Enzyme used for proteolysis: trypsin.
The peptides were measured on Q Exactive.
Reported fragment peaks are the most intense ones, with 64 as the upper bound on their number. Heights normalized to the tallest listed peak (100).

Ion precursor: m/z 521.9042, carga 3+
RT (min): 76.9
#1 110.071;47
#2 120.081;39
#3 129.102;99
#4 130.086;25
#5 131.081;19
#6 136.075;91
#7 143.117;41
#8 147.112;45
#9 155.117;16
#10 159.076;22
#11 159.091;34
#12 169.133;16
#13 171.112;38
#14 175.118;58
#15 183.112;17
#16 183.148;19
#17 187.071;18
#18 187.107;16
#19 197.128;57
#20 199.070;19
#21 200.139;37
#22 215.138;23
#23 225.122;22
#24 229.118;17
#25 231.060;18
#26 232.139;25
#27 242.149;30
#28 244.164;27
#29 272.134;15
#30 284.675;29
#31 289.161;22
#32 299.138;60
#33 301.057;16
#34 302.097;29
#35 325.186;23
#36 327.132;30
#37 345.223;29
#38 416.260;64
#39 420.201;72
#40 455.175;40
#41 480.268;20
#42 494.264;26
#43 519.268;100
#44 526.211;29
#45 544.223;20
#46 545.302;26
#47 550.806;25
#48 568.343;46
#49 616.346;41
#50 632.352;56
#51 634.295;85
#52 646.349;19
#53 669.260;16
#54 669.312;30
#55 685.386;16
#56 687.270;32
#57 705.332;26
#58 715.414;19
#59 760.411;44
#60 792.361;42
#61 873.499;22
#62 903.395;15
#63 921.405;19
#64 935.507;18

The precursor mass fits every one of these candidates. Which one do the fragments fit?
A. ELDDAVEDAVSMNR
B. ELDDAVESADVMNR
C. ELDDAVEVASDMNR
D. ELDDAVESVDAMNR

It is B, ELDDAVESADVMNR. b and y ions that find a matching peak: 6 for A, 9 for B, 6 for C and 7 for D.

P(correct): 0.99
Peak identities: {"y1": 175.118, "y2": 289.161, "y3": 420.201, "y4": 519.268, "y5": 634.295, "y6": 705.332, "y7": 792.361, "y8": 921.405, "b5": 544.223, "y2-NH3": 272.134, "y8-H2O": 903.395, "b2-H2O": 225.122, "b4-H2O": 455.175, "b5-H2O": 526.211, "a2": 215.138, "DDA internal": 302.097}
Looks chimeric with: EDHSFALDTEALGR (3+, m/z 520.91): y2 232.139, y3 345.223, y4 416.260, y5 545.302, y6 646.349, b6 687.270